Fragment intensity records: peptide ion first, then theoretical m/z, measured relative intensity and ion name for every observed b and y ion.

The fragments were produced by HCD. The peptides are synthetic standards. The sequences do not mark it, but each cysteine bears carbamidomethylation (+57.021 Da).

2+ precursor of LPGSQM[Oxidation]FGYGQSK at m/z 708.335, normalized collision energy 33
> 147.113 / 49.9 <y1+>
> 211.144 / 18.2 <b2+>
> 234.145 / 54.5 <y2+>
> 362.203 / 12.6 <y3+>
> 419.225 / 53.7 <y4+>
> 582.288 / 11.2 <y5+>
> 639.310 / 45.8 <y6+>
> 651.793 / 100.0 <y12++>
> 777.360 / 11.3 <b7+>
> 786.378 / 39.9 <y7+>
> 933.413 / 30.7 <y8+>
> 1205.526 / 35.3 <y11+>

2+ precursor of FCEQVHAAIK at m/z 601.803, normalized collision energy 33
> 147.113 / 100.0 <y1+>
> 260.197 / 29.9 <y2+>
> 308.106 / 46.3 <b2+>
> 331.234 / 23.7 <y3+>
> 402.271 / 25.5 <y4+>
> 528.269 / 44.6 <y9++>
> 539.330 / 28.9 <y5+>
> 638.398 / 20.7 <y6+>
> 766.457 / 29.0 <y7+>
> 895.500 / 66.0 <y8+>

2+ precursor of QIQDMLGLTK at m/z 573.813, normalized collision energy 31
> 147.113 / 100.0 <y1+>
> 242.150 / 41.9 <b2+>
> 248.160 / 88.4 <y2+>
> 361.245 / 13.6 <y3+>
> 370.208 / 5.3 <b3+>
> 418.266 / 94.1 <y4+>
> 453.242 / 0.9 <y8++>
> 509.784 / 5.0 <y9++>
> 531.350 / 73.2 <y5+>
> 616.276 / 1.5 <b5+>
> 662.391 / 56.1 <y6+>
> 777.417 / 97.9 <y7+>
> 786.381 / 2.6 <b7+>
> 899.466 / 0.8 <b8+>
> 905.476 / 94.0 <y8+>
> 1000.513 / 2.1 <b9+>
> 1018.560 / 9.2 <y9+>

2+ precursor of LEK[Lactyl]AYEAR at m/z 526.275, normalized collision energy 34
> 175.119 / 13.7 <y1+>
> 243.134 / 15.8 <b2+>
> 246.156 / 35.1 <y2+>
> 269.635 / 0.4 <y4++>
> 375.199 / 16.5 <y3+>
> 405.211 / 11.6 <y6++>
> 443.250 / 14.6 <b3+>
> 469.733 / 1.9 <y7++>
> 514.287 / 1.2 <b4+>
> 538.262 / 48.1 <y4+>
> 609.299 / 100.0 <y5+>
> 809.415 / 96.3 <y6+>
> 938.458 / 34.3 <y7+>

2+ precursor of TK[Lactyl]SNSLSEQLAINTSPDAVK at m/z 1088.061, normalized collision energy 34
> 147.113 / 15.2 <y1+>
> 246.181 / 14.1 <y2+>
> 302.171 / 73.0 <b2+>
> 317.218 / 20.0 <y3+>
> 389.203 / 39.0 <b3+>
> 529.298 / 100.0 <y5+>
> 616.330 / 30.6 <y6+>
> 717.378 / 28.4 <y7+>
> 831.421 / 89.6 <y8+>
> 944.505 / 38.1 <y9+>
> 965.474 / 40.8 <b18++>
> 1015.542 / 62.8 <y10+>
> 1128.626 / 50.9 <y11+>
> 1256.684 / 21.8 <y12+>
> 1472.759 / 68.9 <y14+>
> 1585.843 / 13.2 <y15+>

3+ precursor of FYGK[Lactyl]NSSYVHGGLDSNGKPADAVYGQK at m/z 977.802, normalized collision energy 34
> 147.113 / 22.6 <y1+>
> 311.139 / 31.2 <b2+>
> 332.193 / 30.4 <y3+>
> 368.160 / 12.4 <b3+>
> 385.179 / 11.5 <b6++>
> 495.256 / 45.8 <y4+>
> 568.277 / 7.6 <b4+>
> 594.325 / 15.6 <y5+>
> 665.362 / 22.9 <y6+>
> 780.389 / 11.5 <y7+>
> 899.905 / 13.2 <b16++>
> 948.479 / 100.0 <y9+>
> 1133.595 / 27.2 <y11+>

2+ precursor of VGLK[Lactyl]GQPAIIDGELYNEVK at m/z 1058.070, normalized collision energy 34
> 147.113 / 39.0 <y1+>
> 157.097 / 17.5 <b2+>
> 246.181 / 34.5 <y2+>
> 270.181 / 39.7 <b3+>
> 375.224 / 17.3 <y3+>
> 470.297 / 61.4 <b4+>
> 489.267 / 52.5 <y4+>
> 527.319 / 15.5 <b5+>
> 611.346 / 16.0 <b12++>
> 652.330 / 63.2 <y5+>
> 655.377 / 32.9 <b6+>
> 765.414 / 56.3 <y6+>
> 823.467 / 7.8 <b8+>
> 894.457 / 9.0 <y7+>
> 936.551 / 6.4 <b9+>
> 951.478 / 100.0 <y8+>
> 1066.505 / 56.2 <y9+>
> 1179.589 / 61.9 <y10+>
> 1292.673 / 23.5 <y11+>
> 1363.710 / 10.2 <y12+>
> 1460.763 / 95.0 <y13+>
> 1645.843 / 11.1 <y15+>

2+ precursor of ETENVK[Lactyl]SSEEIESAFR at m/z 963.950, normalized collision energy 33
> 175.119 / 16.9 <y1+>
> 231.098 / 8.4 <b2+>
> 322.187 / 4.9 <y2+>
> 393.224 / 4.1 <y3+>
> 474.183 / 3.8 <b4+>
> 480.257 / 16.9 <y4+>
> 573.251 / 8.2 <b5+>
> 609.299 / 16.3 <y5+>
> 722.383 / 12.7 <y6+>
> 851.426 / 10.9 <y7+>
> 980.468 / 12.5 <y8+>
> 1067.500 / 27.7 <y9+>
> 1154.532 / 100.0 <y10+>
> 1354.649 / 89.0 <y11+>
> 1453.717 / 9.1 <y12+>
> 1567.760 / 4.1 <y13+>

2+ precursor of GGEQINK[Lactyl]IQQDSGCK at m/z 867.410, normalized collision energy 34
> 115.050 / 25.0 <b2+>
> 147.113 / 17.7 <y1+>
> 244.093 / 84.7 <b3+>
> 364.165 / 31.5 <y3+>
> 372.151 / 100.0 <b4+>
> 485.235 / 34.4 <b5+>
> 599.278 / 8.6 <b6+>
> 799.394 / 39.3 <b7+>
> 912.479 / 13.1 <b8+>

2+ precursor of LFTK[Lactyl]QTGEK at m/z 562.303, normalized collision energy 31
> 147.113 / 20.9 <y1+>
> 261.160 / 29.1 <b2+>
> 276.155 / 5.1 <y2+>
> 333.177 / 11.7 <y3+>
> 362.207 / 4.7 <b3+>
> 381.703 / 2.6 <y6++>
> 396.219 / 0.7 <b6++>
> 432.227 / 18.1 <y7++>
> 434.225 / 25.6 <y4+>
> 505.761 / 9.3 <y8++>
> 690.382 / 0.6 <b5+>
> 762.399 / 26.4 <y6+>
> 863.447 / 100.0 <y7+>
> 977.494 / 1.3 <b8+>
> 1010.515 / 21.9 <y8+>